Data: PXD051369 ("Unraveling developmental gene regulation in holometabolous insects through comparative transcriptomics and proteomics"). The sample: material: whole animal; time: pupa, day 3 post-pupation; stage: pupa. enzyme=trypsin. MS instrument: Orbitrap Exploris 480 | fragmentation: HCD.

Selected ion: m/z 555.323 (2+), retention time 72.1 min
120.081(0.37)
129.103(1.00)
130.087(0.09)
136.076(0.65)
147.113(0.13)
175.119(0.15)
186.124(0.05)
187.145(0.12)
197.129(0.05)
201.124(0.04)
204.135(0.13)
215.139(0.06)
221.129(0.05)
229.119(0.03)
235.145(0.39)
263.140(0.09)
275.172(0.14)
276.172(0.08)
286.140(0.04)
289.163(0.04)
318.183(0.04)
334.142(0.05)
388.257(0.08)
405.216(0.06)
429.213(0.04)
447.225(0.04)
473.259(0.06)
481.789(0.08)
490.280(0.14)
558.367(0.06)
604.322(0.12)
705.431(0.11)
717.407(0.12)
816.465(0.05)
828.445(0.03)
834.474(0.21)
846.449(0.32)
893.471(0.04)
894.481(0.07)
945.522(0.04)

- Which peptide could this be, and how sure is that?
  FKEFGLLAGK - high

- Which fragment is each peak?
  120.081: immonium F, 129.103: y(1)-H2O, 130.087: y(1)-NH3, 147.113: y(1), 186.124: y(2)-H2O, 204.135: y(2), 275.172: y(3), 276.172: b(2), 318.183: int FGL, 334.142: int EFG, 388.257: y(4), 405.216: b(3), 447.225: int EFGL, 481.789: y(9)++, 558.367: y(6), 705.431: y(7), 816.465: y(8)-H2O, 834.474: y(8), 945.522: b(9)-H2O

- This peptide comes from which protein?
  Scavenger receptor class B member 1 (SCRB8, A0A144IJT2), residues 273 to 282.

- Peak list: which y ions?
  y1, y2, y3, y4, y6, y7, y8 and y9.

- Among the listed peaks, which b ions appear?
  b2 and b3.

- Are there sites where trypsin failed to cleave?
  The count is 1, after K2.